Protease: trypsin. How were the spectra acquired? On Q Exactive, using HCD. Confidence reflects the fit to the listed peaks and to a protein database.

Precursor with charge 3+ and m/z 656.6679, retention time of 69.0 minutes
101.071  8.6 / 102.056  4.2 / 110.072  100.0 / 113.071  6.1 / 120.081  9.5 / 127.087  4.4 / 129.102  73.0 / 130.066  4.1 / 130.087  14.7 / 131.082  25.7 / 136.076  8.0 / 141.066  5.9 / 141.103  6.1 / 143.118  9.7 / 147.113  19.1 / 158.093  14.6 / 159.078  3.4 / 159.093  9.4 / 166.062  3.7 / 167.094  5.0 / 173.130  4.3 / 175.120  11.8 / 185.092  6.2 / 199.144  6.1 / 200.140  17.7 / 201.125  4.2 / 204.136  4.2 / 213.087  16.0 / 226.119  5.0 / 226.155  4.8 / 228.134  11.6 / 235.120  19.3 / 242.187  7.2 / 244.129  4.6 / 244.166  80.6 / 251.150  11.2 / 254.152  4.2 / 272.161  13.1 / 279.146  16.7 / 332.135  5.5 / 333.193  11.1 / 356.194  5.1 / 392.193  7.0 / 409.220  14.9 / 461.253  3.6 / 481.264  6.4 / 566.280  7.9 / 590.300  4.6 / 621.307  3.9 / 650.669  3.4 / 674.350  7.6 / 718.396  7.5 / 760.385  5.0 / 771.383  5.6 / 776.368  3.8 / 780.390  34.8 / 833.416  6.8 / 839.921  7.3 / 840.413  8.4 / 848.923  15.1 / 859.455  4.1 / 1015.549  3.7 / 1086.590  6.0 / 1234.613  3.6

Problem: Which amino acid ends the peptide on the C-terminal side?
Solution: Lysine (K)

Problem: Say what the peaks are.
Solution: 101.071 [imm(Q)] | 102.056 [imm(E)] | 110.072 [imm(H)] | 129.102 [y1-H2O] | 130.087 [y1-NH3] | 131.082 [a1] | 147.113 [y1] | 159.078 [b1] | 159.093 [imm(W)] | 185.092 [internal PD-CO] | 213.087 [internal PD] | 235.120 [internal HP] | 244.129 [internal DK] | 244.166 [a2] | 251.150 [internal LH] | 254.152 [b2-H2O] | 272.161 [b2] | 333.193 [y2] | 409.220 [b3] | 461.253 [y3] | 481.264 [y7²⁺] | 566.280 [y14³⁺] | 590.300 [y4] | 621.307 [b5] | 650.669 [prec-H2O³⁺] | 674.350 [y11²⁺] | 718.396 [y5] | 771.383 [y13-H2O²⁺] | 780.390 [y13²⁺] | 833.416 [y6] | 839.921 [y14-H2O²⁺] | 840.413 [y14-NH3²⁺] | 848.923 [y14²⁺] | 1234.613 [y10]

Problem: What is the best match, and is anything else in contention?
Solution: [+57.0215]-TLHPDLGTDKDKEQWK [0.85]; alternatively other [0.15]